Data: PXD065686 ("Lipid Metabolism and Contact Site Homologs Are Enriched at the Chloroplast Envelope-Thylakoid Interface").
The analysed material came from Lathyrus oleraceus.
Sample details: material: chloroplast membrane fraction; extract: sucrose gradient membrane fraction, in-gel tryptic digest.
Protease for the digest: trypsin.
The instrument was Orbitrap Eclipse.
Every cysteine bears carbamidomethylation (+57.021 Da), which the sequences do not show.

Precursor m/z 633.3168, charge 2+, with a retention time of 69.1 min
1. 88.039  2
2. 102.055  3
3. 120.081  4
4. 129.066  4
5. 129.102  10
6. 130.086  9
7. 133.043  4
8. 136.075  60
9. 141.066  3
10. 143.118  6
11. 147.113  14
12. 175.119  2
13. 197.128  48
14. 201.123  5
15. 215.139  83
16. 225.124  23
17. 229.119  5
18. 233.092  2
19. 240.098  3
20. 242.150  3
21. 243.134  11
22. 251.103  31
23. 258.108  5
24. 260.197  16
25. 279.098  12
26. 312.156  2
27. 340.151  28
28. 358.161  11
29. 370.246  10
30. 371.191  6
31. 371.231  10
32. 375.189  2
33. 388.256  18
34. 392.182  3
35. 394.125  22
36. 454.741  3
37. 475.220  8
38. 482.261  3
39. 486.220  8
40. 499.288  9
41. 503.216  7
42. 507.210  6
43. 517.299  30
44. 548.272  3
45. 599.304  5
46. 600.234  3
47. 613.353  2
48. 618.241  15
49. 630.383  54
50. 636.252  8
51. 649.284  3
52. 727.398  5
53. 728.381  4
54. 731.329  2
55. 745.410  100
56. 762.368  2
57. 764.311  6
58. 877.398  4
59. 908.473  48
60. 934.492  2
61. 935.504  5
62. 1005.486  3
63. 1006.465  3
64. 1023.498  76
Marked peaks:
147.113,y1+ +K
260.197,y2+ +L
388.256,y3+ +Q
517.299,y4+ +E
630.383,y5+ +L
745.410,y6+ +D
908.473,y7+ +Y
454.741,y7++
1023.498,y8+ +D
243.134,b2+ +EL
358.161,b3+ +D
636.252,b5+ +YD
129.102,y1-H2O+
130.086,y1-NH3+
370.246,y3-H2O+
371.231,y3-NH3+
499.288,y4-H2O+
613.353,y5-NH3+
727.398,y6-H2O+
728.381,y6-NH3+
1005.486,y8-H2O+
1006.465,y8-NH3+
225.124,b2-H2O+
340.151,b3-H2O+
503.216,b4-H2O+
618.241,b5-H2O+
731.329,b6-H2O+
102.055,a1+
215.139,a2+
201.123,LD-CO internal
229.119,LD internal
240.098,EQ-H2O internal
242.150,QL internal
251.103,DY-CO internal
258.108,EQ internal
279.098,DY internal
371.191,LEQ internal
392.182,LDY internal
394.125,DYD internal
486.220,DLEQ internal
507.210,LDYD internal
88.039,imm D
136.075,imm Y
Peptide: ELDYDLEQLK (very high)
PTMs: none; Bond coverage: 8 of 9; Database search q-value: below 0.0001; Observed mass: 1264.619 Da; Stretches of unproven order: E1-L2